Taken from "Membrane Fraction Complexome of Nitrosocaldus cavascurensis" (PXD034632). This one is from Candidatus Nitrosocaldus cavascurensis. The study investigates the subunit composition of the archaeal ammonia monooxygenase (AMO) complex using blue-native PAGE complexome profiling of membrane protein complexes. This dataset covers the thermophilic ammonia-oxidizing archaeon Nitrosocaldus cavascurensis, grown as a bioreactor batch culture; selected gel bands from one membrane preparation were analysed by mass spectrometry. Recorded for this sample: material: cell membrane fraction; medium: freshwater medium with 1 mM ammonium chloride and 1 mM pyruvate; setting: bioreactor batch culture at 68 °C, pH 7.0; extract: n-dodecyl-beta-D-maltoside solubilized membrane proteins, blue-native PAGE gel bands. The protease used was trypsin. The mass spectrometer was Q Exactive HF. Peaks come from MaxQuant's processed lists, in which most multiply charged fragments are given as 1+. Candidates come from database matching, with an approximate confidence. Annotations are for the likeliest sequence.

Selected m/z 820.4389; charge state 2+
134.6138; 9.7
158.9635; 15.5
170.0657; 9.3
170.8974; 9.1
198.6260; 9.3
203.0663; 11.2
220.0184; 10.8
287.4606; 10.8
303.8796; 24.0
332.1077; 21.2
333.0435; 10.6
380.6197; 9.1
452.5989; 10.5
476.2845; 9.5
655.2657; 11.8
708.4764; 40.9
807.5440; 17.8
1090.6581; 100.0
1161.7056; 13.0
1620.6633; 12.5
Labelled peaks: 708.4764 -> y6, 807.5440 -> y7 +V, 1090.6581 -> y10 +PAD, 1161.7056 -> y11 +A, 203.0663 -> b2 +SD, 332.1077 -> b3 +E
Sequence: SDEFAPADVPPLLIR (fairly high, 90%)
Mods: none; Formula: C75H118N18O23; Theoretical neutral mass: 1638.8617 Da; Share of listed intensity explained: 56%; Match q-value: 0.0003; Source protein: Uncharacterized protein (NCAV_1447, A0A2K5ASJ2); Residues: 156-170; Protein's organism: Candidatus Nitrosocaldus; Neutral mass: 1638.863 Da; Order taken from the database: S1-D2, P6-D8, P10-R15